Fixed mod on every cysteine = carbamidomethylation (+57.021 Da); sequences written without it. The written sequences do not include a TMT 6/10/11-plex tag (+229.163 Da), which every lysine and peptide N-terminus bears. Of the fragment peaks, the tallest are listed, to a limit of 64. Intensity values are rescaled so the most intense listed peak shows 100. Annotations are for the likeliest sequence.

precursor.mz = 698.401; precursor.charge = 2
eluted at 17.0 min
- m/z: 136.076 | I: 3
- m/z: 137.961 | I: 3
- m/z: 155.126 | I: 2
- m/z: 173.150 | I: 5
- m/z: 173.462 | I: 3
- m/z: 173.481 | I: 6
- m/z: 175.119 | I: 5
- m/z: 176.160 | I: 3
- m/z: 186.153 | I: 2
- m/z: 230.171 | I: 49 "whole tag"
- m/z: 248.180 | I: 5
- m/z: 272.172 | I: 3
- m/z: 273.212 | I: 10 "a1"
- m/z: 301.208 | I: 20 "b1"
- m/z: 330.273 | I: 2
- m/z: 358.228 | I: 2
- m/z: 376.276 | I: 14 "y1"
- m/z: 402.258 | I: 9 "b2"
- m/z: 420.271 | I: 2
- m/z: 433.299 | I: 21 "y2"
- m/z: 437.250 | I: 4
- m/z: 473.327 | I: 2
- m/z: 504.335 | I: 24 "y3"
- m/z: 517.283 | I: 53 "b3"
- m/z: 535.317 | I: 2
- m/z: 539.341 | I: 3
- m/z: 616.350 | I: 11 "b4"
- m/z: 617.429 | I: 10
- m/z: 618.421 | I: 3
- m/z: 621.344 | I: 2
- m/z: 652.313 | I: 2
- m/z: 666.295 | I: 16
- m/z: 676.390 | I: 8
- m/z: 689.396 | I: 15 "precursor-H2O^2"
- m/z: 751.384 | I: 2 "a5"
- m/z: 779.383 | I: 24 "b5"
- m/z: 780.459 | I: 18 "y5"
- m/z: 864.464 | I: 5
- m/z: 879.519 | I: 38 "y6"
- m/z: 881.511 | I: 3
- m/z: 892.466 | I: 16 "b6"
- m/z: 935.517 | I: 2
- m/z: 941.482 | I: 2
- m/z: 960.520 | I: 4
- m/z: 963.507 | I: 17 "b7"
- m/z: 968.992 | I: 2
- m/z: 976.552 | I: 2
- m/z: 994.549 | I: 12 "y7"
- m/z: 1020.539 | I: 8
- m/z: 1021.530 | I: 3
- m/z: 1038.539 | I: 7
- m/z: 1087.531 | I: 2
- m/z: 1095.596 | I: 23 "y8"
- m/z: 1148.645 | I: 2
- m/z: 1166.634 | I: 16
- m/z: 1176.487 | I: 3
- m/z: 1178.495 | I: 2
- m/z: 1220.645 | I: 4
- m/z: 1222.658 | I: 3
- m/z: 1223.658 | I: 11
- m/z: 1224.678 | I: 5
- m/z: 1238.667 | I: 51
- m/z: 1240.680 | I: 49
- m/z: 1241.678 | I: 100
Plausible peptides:
#1 ATDVM[+31.9898]IAGK (strong)
Mods: dioxidation on M5
Monoisotopic mass: 1394.7845 Da
Intensity explained: 49%
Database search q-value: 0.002
From protein: Adenosylhomocysteinase (CHLRE_03g204250v5, A8IXE0)
Protein positions: 254-262
Neutral mass: 1394.787 Da
Residues the ladder does not order: none

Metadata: This one is from Chlamydomonas reinhardtii. Digestion enzyme: trypsin. Acquired on Orbitrap Fusion with HCD.